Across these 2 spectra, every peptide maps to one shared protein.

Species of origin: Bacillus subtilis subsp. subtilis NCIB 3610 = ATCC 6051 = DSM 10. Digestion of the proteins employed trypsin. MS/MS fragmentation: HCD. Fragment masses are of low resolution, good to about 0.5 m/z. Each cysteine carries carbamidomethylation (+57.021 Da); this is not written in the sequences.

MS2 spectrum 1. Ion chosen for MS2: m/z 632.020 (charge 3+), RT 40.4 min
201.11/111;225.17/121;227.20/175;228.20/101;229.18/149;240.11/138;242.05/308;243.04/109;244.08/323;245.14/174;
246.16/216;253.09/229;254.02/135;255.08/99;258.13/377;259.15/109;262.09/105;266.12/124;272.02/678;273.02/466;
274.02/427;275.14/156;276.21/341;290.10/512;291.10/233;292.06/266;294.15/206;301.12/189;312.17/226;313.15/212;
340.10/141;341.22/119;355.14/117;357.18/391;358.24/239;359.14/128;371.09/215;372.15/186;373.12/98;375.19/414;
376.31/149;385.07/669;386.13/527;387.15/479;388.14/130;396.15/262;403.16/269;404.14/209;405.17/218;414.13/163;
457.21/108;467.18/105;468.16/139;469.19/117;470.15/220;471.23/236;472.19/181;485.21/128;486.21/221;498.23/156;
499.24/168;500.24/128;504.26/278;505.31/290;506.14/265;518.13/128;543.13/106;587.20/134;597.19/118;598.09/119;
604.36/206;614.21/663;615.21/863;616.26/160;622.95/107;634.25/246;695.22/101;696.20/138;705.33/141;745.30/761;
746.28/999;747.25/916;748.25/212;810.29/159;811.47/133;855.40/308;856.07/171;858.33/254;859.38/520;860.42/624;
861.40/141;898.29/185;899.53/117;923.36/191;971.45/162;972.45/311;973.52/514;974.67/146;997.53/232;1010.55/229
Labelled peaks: 244.08 (a3), 272.02 (b3), 485.21 (b6), 499.24 (y9²⁺ or b11²⁺), 705.33 (y13²⁺), 855.40 (y17²⁺), 898.29 (y8), 997.53 (y9)
Ranking:
#1 ALSGGVIAEVVSDGNHLKK, 0.99

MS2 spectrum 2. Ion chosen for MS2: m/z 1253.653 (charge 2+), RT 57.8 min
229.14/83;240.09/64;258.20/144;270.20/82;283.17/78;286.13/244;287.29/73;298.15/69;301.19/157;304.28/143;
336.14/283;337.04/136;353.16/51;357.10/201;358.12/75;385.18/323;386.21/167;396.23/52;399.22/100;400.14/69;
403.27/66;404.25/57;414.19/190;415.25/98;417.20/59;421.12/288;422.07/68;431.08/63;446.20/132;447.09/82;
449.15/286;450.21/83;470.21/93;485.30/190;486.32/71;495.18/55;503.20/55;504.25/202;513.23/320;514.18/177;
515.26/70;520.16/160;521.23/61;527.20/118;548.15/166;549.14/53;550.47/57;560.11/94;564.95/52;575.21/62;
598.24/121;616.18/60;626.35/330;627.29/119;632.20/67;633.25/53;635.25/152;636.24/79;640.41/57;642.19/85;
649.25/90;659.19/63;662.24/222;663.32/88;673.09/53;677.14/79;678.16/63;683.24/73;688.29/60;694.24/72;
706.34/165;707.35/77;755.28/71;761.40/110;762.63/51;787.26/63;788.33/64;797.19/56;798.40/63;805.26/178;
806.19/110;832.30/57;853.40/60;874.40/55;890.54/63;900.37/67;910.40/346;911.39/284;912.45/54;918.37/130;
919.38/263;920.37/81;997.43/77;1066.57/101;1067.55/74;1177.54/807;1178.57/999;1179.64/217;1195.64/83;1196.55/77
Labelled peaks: 270.20 (y2-H2O), 283.17 (b3-H2O), 301.19 (b3), 396.23 (b4-H2O), 414.19 (b4), 446.20 (y4), 485.30 (a5), 495.18 (b5-H2O), 513.23 (b5), 575.21 (y5), 598.24 (y11²⁺ or a6), 626.35 (b6), 627.29 (b6+i), 662.24 (y6), 663.32 (y6+i), 755.28 (y13²⁺), 761.40 (y7), 832.30 (y8), 910.40 (b9), 919.38 (y9), 920.37 (y9+i), 1066.57 (y10), 1067.55 (y10+i), 1177.54 (y11-H2O), 1195.64 (y11), 1196.55 (y11+i)
Ranking:
#1 KGDIVIGNLSWQEFSAVSESALR, 0.99

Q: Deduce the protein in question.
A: Putative NADP-dependent oxidoreductase YfmJ (yfmJ, O34812).

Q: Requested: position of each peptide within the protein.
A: ALSGGVIAEVVSDGNHLKK (70-88), KGDIVIGNLSWQEFSAVSESALR (88-110).

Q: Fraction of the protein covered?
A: In residues: 41 of 339, or 12%.